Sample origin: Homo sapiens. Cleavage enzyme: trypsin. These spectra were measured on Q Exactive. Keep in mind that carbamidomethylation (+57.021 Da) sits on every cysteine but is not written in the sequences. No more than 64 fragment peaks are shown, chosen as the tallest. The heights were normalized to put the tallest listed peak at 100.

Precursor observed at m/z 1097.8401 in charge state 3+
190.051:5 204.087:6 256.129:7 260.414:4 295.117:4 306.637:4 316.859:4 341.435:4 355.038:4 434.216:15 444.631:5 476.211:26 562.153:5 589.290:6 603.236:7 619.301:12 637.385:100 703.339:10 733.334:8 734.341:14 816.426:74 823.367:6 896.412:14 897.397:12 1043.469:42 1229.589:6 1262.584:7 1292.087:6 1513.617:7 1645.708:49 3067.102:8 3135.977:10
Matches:
1. [Delta:H(2)C(2)]-TAGYGINILGM[Oxidation]DPLSTPFDNEFYNGLCNR (confidence 0.25)
2. [Delta:H(2)C(2)]-TAGYGINILGMDP[Oxidation]LSTPFDNEFYNGLCNR (confidence 0.10)
Measured neutral mass: 3290.498 Da
Assignments, taking the likeliest candidate: 256.129 is b3, 476.211 is b5, 589.290 is b6, 603.236 is PFDNE internal, 619.301 is y5, 703.339 is b7, 733.334 is y6, 816.426 is b8, 823.367 is y13 2+, 896.412 is y7, 1043.469 is y8, 1645.708 is y13